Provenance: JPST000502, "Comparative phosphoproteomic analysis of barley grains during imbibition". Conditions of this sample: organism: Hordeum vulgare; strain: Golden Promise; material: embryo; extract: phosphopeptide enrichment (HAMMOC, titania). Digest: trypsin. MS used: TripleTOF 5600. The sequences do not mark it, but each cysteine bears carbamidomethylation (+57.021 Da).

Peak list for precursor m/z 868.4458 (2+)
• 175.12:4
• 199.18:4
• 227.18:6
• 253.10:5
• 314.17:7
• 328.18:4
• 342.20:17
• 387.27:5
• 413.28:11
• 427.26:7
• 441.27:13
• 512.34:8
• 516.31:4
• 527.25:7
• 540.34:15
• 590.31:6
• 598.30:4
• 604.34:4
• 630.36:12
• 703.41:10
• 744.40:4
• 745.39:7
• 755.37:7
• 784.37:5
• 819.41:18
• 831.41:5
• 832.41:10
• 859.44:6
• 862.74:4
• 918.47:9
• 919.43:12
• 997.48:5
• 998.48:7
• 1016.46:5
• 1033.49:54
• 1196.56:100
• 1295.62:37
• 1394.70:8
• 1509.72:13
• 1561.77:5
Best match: LLDVVYNSSN[+0.9840]NELVR
Match probability: 95%
Formula: C75H122N20O27
Mass error: -1.0 ppm
Bonds covered: 12 of 14
Precursor neutral mass: 1734.877 Da
Residues whose order the peaks leave open: L13-V14
Peaks accounted for:
175.12  y1
199.18  a2
227.18  b2
314.17  int DVV
342.20  b3
387.27  y3
413.28  a4
427.26  int LDVV
441.27  b4
516.31  y4
540.34  b5
630.36  y5
703.41  b6
745.39  y6
755.37  y13^2+
832.41  y7
859.44  prec-H2O^2+
919.43  y8
1016.46  y9-NH3
1033.49  y9
1196.56  y10
1295.62  y11
1394.70  y12
1509.72  y13
1561.77  b14